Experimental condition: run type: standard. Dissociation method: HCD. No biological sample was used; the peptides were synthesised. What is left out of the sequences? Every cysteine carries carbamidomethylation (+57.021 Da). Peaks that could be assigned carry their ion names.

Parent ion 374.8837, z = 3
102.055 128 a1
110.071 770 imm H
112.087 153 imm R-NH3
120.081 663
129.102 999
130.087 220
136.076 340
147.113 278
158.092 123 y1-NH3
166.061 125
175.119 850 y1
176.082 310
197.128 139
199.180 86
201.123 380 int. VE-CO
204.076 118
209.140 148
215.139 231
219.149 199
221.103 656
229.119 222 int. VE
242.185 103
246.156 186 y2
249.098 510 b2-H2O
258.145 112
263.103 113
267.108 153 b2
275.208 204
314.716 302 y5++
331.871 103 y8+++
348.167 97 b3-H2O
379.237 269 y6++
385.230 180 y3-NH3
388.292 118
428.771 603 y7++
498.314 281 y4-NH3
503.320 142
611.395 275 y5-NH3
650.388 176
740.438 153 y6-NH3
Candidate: EHVELLRAR
P(correct): 99%
Modified residues: none
Elemental formula: C48H83N17O14
Monoisotopic mass: 1121.6305 Da
Precursor error: -1.1 ppm
Cleavages seen: 6 of 8